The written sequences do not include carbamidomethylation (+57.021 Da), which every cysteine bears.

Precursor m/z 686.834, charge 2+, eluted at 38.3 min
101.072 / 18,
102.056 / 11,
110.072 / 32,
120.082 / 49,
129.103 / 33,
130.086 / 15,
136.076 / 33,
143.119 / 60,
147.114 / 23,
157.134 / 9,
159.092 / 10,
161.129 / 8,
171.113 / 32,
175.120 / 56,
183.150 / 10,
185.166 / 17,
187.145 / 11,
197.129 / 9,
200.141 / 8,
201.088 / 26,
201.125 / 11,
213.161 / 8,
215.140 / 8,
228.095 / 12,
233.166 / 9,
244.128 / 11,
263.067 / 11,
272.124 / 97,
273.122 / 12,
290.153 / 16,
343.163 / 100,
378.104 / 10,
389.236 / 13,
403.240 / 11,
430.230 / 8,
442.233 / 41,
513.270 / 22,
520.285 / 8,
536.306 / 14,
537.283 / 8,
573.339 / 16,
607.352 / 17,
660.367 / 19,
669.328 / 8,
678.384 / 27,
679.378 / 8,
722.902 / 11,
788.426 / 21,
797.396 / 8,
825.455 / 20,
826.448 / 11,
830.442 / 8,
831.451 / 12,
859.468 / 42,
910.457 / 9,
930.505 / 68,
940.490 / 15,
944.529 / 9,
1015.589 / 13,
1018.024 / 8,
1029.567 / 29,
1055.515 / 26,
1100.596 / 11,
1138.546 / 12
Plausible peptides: {"AVM[+15.9949]DDFAAFVE[+14.0157]K": 0.85, "none of these": 0.15}
Mods: oxidation on M3 and methylation on E11; Explained intensity: 29%; Bond coverage: 9 of 11; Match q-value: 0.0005; From protein: Albumin (ALB, P02768); Location: 570-581; Neutral mass: 1371.653 Da; Order not shown by the fragments: A1-V2, V10-E11
Peak identities:
101.072 / 18 = unassigned,
102.056 / 11 = unassigned,
110.072 / 32 = unassigned,
120.082 / 49 = imm(F),
129.103 / 33 = y1-H2O,
130.086 / 15 = y1-NH3,
136.076 / 33 = unassigned,
143.119 / 60 = a2,
147.114 / 23 = y1,
157.134 / 9 = unassigned,
159.092 / 10 = unassigned,
161.129 / 8 = unassigned,
171.113 / 32 = b2,
175.120 / 56 = unassigned,
183.150 / 10 = unassigned,
185.166 / 17 = unassigned,
187.145 / 11 = unassigned,
197.129 / 9 = unassigned,
200.141 / 8 = unassigned,
201.088 / 26 = unassigned,
201.125 / 11 = unassigned,
213.161 / 8 = unassigned,
215.140 / 8 = unassigned,
228.095 / 12 = unassigned,
233.166 / 9 = unassigned,
244.128 / 11 = unassigned,
263.067 / 11 = unassigned,
272.124 / 97 = unassigned,
273.122 / 12 = unassigned,
290.153 / 16 = a3,
343.163 / 100 = unassigned,
378.104 / 10 = unassigned,
389.236 / 13 = y3,
403.240 / 11 = unassigned,
430.230 / 8 = unassigned,
442.233 / 41 = unassigned,
513.270 / 22 = unassigned,
520.285 / 8 = unassigned,
536.306 / 14 = y4,
537.283 / 8 = unassigned,
573.339 / 16 = unassigned,
607.352 / 17 = y5,
660.367 / 19 = y6-H2O,
669.328 / 8 = unassigned,
678.384 / 27 = y6,
679.378 / 8 = unassigned,
722.902 / 11 = unassigned,
788.426 / 21 = unassigned,
797.396 / 8 = unassigned,
825.455 / 20 = y7,
826.448 / 11 = unassigned,
830.442 / 8 = unassigned,
831.451 / 12 = unassigned,
859.468 / 42 = unassigned,
910.457 / 9 = unassigned,
930.505 / 68 = unassigned,
940.490 / 15 = y8,
944.529 / 9 = unassigned,
1015.589 / 13 = unassigned,
1018.024 / 8 = unassigned,
1029.567 / 29 = unassigned,
1055.515 / 26 = y9,
1100.596 / 11 = unassigned,
1138.546 / 12 = y10-CH4SO

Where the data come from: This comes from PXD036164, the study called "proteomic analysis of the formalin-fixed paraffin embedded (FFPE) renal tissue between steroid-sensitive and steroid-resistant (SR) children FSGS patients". The sample originates from Homo sapiens. The sample: material: kidney biopsy, formalin-fixed paraffin-embedded; clinical group: focal segmental glomerulosclerosis (children). The protein sample was treated with trypsin for digestion. Instrument: Q Exactive HF (fragmentation by HCD).